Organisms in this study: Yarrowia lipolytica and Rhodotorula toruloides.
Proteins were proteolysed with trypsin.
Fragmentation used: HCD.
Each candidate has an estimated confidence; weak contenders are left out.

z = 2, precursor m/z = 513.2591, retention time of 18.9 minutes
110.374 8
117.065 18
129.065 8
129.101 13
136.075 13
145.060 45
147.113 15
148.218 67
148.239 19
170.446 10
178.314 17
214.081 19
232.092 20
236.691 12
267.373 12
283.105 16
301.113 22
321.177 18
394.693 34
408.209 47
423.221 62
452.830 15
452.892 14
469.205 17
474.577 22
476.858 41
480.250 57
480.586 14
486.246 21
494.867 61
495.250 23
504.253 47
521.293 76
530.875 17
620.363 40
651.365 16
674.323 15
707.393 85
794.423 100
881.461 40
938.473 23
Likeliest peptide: SGSSSVLSSSK - confident, 99%
PTMs: none
Elemental formula: C40H72N12O19
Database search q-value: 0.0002
Order taken from the database: none
Marked peaks:
| m/z | ion |
|---|---|
| 147.11 | y1 |
| 321.18 | y3 |
| 408.21 | y4 |
| 521.29 | y5 |
| 620.36 | y6 |
| 707.39 | y7 |
| 794.42 | y8 |
| 881.46 | y9 |
| 938.47 | y10 |
| 145.06 | b2 |
| 232.09 | b3 |
| 129.10 | y1-H2O |
| 214.08 | b3-H2O |
| 301.11 | b4-H2O |
| 117.07 | a2 |
| 504.25 | precursor-H2O++ |